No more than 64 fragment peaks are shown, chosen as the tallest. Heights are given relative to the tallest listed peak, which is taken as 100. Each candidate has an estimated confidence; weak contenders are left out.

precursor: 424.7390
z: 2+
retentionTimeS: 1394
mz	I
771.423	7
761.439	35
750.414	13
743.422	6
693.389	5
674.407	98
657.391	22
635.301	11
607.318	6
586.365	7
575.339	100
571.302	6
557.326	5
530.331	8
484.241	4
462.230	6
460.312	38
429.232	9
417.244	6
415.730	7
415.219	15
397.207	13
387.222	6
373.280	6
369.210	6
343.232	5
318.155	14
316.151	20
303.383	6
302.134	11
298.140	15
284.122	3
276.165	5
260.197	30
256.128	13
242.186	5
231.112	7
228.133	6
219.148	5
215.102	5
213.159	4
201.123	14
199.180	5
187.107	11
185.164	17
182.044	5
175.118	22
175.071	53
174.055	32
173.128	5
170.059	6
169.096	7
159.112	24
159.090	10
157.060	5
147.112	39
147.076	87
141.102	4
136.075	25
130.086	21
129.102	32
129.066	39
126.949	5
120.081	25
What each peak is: 147.112 [y1 +K] | 260.197 [y2 +I] | 373.280 [y3 +L] | 460.312 [y4 +S] | 575.339 [y5 +D] | 674.407 [y6 +V] | 761.439 [y7 +S] | 175.071 [b2 +SS] | 129.102 [y1-H2O] | 130.086 [y1-NH3] | 242.186 [y2-H2O] | 557.326 [y5-H2O] | 743.422 [y7-H2O] | 157.060 [b2-H2O] | 256.128 [b3-H2O] | 147.076 [a2] | 415.730 [parent-H2O^2] | 159.112 [internal SV-CO] | 169.096 [internal SV-H2O] | 173.128 [internal SL-CO] | 187.107 [internal SV] | 201.123 [internal SL] | 215.102 [internal VD] | 284.122 [internal SVD-H2O] | 298.140 [internal DSL-H2O] | 302.134 [internal SVD] | 316.151 [internal DSL] | 415.219 [internal VDSL] | 429.232 [internal DSLI]
Likeliest peptide: SSVDSLIK
Probability: 99%
Formula: C36H65N9O14
Monoisotopic mass: 847.4651 Da
Error: -1.9 ppm
Matched intensity: 66%
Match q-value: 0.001
Species: Stylophora pistillata
Measured neutral mass: 847.463 Da
Order not shown by the fragments: none
Likely interfering peptide: VGYIIER [z=2] - 175.118 [y1] | 417.244 [y3] | 530.331 [y4] | 693.389 [y5] | 750.414 [y6]

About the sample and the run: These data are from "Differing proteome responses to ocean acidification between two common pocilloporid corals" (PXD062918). The sample was prepared from Stylophora pistillata. Sample details: material: whole body tissue; treatment: seawater pCO2 ~940 ppm; time: 62 days; medium: seawater at 28 C; method: Q Exactive HF, label-free. Enzymatic digestion was performed using trypsin. Fragmentation = HCD.